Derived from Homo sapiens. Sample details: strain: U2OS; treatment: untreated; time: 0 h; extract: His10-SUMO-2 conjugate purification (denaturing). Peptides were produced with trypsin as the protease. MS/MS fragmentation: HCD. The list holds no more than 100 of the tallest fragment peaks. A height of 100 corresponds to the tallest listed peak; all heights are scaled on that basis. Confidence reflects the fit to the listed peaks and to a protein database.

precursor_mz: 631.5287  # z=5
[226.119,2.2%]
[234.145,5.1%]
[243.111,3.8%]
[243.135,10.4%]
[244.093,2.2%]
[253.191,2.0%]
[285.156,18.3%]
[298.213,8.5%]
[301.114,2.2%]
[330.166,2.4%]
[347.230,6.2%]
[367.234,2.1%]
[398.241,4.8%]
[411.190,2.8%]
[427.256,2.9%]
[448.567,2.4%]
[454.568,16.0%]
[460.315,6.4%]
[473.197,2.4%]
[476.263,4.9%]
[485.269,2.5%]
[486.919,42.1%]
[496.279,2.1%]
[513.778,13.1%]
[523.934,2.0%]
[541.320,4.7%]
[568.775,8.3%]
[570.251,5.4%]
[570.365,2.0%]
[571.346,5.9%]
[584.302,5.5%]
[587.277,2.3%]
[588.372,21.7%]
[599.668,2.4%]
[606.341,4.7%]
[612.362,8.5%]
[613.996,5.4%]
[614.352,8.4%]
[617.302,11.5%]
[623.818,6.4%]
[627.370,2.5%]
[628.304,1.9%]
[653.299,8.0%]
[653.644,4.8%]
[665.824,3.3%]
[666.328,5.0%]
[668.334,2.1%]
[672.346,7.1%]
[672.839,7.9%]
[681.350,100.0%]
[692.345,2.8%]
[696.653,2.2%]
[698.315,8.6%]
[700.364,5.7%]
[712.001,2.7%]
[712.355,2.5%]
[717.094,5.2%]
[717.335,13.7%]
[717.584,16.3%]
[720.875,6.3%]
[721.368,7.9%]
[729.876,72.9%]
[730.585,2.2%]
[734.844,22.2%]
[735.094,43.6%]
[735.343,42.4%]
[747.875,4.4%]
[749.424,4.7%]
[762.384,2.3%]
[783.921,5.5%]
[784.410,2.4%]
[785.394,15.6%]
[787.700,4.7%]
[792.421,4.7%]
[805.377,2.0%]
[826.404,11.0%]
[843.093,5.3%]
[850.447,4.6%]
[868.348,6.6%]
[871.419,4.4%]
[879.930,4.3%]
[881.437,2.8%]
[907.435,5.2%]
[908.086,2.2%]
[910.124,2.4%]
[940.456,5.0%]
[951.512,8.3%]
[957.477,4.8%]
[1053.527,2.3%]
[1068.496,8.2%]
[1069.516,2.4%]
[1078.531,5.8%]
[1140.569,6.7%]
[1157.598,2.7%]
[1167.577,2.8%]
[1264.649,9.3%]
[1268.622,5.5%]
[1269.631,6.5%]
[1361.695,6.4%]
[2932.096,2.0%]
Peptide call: ALIESLNQKPQTAGDQPPPTDTTHATHRK at M+1
Confidence: very likely, 90%
Also possible: n/a
PTMs: none
Chemical formula: C134H218N42O46
Theoretical neutral mass: 3151.6010 Da
Explained intensity: 48%
Backbone bonds with an ion: 14 of 28
Matched peaks: 226.119: internal PQ, 243.111: internal NQ, 243.135: internal IE, 244.093: internal DQ, 298.213: b_3, 301.114: internal GDQ, 330.166: internal IES, 411.190: internal PPTD, 427.256: b_4, 454.568: y_12^3, 476.263: y_8^2, 486.919: y_13^3, 496.279: b_5-18, 541.320: y_4, 570.251: internal PQTAGD, 584.302: y_10^2, 612.362: y_5, 623.818: y_11-18^2, 627.370: b_6, 672.346: y_12-18^2, 672.839: y_12-17^2, 681.350: y_12^2, 720.875: y_13-18^2, 721.368: y_13-17^2, 729.876: y_13^2, 749.424: y_6, 783.921: b_15^2, 785.394: y_14-17^2, 879.930: y_16^2, 951.512: y_8, 1069.516: y_20-18^2, 1078.531: y_20^2, 1167.577: y_10, 1264.649: y_11, 1361.695: y_12